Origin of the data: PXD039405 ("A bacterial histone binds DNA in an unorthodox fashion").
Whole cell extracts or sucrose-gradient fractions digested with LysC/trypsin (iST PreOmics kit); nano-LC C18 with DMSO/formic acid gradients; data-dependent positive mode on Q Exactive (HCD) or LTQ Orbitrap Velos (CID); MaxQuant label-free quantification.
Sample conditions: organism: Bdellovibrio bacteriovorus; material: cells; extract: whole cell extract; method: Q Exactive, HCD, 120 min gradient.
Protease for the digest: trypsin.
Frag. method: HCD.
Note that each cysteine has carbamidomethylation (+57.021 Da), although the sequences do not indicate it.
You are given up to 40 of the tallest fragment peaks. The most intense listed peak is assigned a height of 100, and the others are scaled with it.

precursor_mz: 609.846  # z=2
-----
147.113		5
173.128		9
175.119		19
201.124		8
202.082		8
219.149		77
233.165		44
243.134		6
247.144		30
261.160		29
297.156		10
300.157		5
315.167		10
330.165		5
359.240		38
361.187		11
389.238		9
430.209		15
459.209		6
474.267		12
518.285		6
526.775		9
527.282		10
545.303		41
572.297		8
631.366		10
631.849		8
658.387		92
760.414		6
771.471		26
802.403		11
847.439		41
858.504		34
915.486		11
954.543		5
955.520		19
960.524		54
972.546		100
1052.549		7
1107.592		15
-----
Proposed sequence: FVNSILADAIR
Probability correct: 0.99
Molecular formula: C55H91N15O16; Monoisotopic mass: 1217.6768 Da; Backbone bonds with an ion: 8 of 10; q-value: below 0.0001; Source protein: Type IV-A pilus assembly ATPase PilB (B9G79_11295, A0A1Z3N9H4); Protein positions: 185-195; Organism: Bdellovibrio bacteriovorus; Measured neutral mass: 1217.677 Da; Order taken from the database: F1-V2, A9-I10
Explained peaks:
mz,ion
175.119,y1+
359.240,y3+
474.267,y4+
545.303,y5+
658.387,y6+
771.471,y7+
858.504,y8+
972.546,y9+
247.144,b2+
361.187,b3+
954.543,y9-H2O+
955.520,y9-NH3+
430.209,b4-H2O+
219.149,a2+
173.128,SI-CO internal
201.124,SI internal
202.082,NS internal
297.156,NSI-H2O internal
300.157,LAD internal
315.167,NSI internal
Apparently also in the isolation window: IFISELELEK (2+, m/z 610.84): y1+ 147.113, b2+ 261.160, y3+ 389.238, y4+ 518.285, y5+ 631.366, y7+ 847.439, y8+ 960.524, y9+ 1107.592